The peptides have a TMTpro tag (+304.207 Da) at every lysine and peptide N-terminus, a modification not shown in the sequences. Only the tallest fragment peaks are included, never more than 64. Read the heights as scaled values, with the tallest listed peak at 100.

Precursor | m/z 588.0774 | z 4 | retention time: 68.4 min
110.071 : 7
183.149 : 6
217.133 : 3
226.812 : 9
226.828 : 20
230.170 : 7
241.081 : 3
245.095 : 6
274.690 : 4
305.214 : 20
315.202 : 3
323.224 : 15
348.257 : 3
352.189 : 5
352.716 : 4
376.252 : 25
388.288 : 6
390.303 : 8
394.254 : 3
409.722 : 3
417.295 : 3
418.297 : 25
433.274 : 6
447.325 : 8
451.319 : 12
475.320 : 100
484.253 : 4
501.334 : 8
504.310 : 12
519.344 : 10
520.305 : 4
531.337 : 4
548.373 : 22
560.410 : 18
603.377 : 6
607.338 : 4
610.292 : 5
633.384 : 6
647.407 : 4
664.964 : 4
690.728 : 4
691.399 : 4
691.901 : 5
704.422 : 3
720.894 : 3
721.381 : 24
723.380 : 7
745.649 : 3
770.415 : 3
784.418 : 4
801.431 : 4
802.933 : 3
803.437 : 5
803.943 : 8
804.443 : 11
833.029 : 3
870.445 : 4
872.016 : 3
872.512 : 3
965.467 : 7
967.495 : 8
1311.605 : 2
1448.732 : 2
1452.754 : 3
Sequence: QAVTMDKPFLNAYSR, very likely
Chemical formula: C93[13C]14H171N23[15N]4O29S; Calculated monoisotopic mass: 2348.2808 Da; Mass error: -0.1 ppm; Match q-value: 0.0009; Precursor neutral mass: 2348.280 Da; Stretches of unproven order: M5-K7, N11-R15
Fragment matches: 610.292 = y5 | 723.380 = y6 | 870.445 = y7 | 967.495 = y8 | 484.253 = y8++ | 433.274 = b1 | 504.310 = b2 | 603.377 = b3 | 704.422 = b4 | 691.901 = b7++ | 691.399 = y9-H2O++ | 305.214 = tag ion

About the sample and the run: Digested with trypsin. Analysis was carried out on Orbitrap Fusion Lumos.